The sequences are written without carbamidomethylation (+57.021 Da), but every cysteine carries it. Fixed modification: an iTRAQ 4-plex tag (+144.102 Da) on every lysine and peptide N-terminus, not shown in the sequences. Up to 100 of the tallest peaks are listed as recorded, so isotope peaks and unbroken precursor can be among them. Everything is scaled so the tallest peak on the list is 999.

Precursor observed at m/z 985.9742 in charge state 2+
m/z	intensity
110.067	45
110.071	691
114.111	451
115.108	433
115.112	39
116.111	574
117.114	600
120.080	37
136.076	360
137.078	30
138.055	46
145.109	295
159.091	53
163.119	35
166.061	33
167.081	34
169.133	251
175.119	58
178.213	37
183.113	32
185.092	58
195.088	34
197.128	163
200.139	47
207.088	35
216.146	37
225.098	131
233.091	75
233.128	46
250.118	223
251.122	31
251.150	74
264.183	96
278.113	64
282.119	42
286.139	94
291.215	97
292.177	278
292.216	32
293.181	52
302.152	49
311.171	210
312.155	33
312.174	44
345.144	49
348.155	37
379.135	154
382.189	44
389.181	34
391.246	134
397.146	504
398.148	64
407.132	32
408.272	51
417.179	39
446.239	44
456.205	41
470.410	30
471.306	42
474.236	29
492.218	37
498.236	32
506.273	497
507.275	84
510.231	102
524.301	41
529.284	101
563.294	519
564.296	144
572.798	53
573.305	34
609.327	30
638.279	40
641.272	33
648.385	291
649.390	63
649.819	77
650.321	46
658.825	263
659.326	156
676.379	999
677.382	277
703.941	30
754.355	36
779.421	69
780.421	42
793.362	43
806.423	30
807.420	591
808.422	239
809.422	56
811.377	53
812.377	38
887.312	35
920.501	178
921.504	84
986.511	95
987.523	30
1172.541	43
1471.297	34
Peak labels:
- 345.144: y2
- 292.177: b1
- 391.246: b2
- 506.273: b3
- 563.294: b4
- 676.379: b5
- 807.420: b6
- 920.501: b7
- 529.284: b8++
- 572.798: b9++
- 658.825: b11++
- 638.279: y5-NH3
- 649.819: b11-H2O++
- 264.183: a1
- 648.385: a5
- 779.421: a6
- 169.133: internal-PV-CO
- 197.128: internal-PV
- 207.088: internal-HS-H2O
- 225.098: internal-HS
- 250.118: internal-NY-CO
- 251.150: internal-IH
- 278.113: internal-NY
- 282.119: internal-HSG
- 286.139: internal-DGL
- 302.152: internal-GLM
- 311.171: internal-PVN
- 312.155: internal-DPV
- 382.189: internal-MIH
- 397.146: internal-HSGD
- 417.179: internal-DGLM
- 474.236: internal-PVNY
- 110.071: imm(H)
- 120.080: imm(F)
- 136.076: imm(Y)
- 145.109: cleaved tag
- 114.111: tag reporter
- 115.108: tag reporter
- 115.112: tag reporter
- 116.111: tag reporter
- 117.114: tag reporter
- 137.078: imm(Y) isotope
- 251.122: internal-NY-CO isotope
- 293.181: b1 isotope
- 312.174: internal-PVN isotope
- 398.148: internal-HSGD isotope
- 507.275: b3 isotope
- 564.296: b4 isotope
- 573.305: b9++ isotope
- 649.390: a5 isotope
- 650.321: b11-H2O++ isotope
- 659.326: b11++ isotope
- 677.382: b5 isotope
- 780.421: a6 isotope
- 808.422: b6 isotope
- 809.422: b6 2nd isotope
- 921.504: b7 isotope
Possible peptides:
- FVDGLMIHSGDPVNYY [99%]
Cleavages seen: 11 of 15
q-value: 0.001
Taxon: Mus musculus
Precursor neutral mass: 1969.934 Da

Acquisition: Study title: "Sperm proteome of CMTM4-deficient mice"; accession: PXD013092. Taxonomy: Mus musculus. Sample conditions: material: sperm; itraq mix: Cmtm4 knockout and wild type. Peptides were generated by digestion with trypsin. The mass spectrometer used for acquisition was Q Exactive.